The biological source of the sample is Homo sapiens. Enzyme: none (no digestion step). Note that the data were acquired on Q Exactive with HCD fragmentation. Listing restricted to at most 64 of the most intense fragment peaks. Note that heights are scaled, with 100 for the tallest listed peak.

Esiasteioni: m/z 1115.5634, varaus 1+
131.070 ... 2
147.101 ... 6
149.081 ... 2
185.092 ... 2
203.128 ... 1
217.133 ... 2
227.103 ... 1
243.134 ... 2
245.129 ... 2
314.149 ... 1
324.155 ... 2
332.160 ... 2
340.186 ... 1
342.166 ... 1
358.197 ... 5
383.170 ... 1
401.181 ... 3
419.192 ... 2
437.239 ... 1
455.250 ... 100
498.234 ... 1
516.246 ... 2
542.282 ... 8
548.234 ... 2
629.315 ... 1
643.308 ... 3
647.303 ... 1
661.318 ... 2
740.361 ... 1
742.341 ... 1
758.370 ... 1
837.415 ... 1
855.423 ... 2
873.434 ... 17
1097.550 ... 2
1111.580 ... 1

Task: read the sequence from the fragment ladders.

Neutral precursor mass: 1114.556 Da, from m/z 1115.5634 at charge 1+.

From the C-terminus, the y series, with water plus one proton (19.018) as its origin:
y ion 358.197: +339.179 = an open gap
y ion 455.250: +97.053 = P
y ion 542.282: +87.032 = S
y ion 629.315: +87.033 = S
y ion 873.434: +244.119 = a gap consistent with F + P, or L/I + M
Gap between the last y ion and the whole peptide (MH+): 242.13 = a gap consistent with E + L/I, or K + N

For the b series, read from the N-terminus and start from a proton (1.007):
b2 243.134: +242.127 = a gap consistent with E + L/I, or K + N
b3 340.186: +97.052 = P
b ion 661.318: +321.132 = an open gap
b ion 758.370: +97.052 = P
b ion 855.423: +97.053 = P
Remaining mass between the last b ion and MH+ - H2O: 242.13 = a gap consistent with E + L/I, or K + N

The complement of y 629.315 lies 147.07 from b 340.186: F

These singly charged ions give only part of the sequence: {242.127}PFSSPP{242.13}.

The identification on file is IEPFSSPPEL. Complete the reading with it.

242.127: IE, 242.127 by calculation
242.13: EL, 242.127 by calculation
Whole peptide: calculated 1114.555 Da, measured 1114.556.

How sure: 99%
Peaks accounted for: {"y3": 358.20, "y4": 455.25, "y5": 542.28, "y6": 629.32, "y8": 873.43, "b2": 243.13, "b3": 340.19, "b6": 661.32, "b7": 758.37, "b8": 855.42, "y4-H2O": 437.24, "b6-H2O": 643.31, "b7-H2O": 740.36, "b8-H2O": 837.42, "precursor-H2O": 1097.55, "int(SP)": 185.09, "int(PF-CO)": 217.13, "int(EP)": 227.10, "int(PF)": 245.13, "int(PFS-H2O)": 314.15, "int(PPE)": 324.16, "int(PFS)": 332.16, "int(PFSS)": 419.19, "int(PFSSP)": 516.25}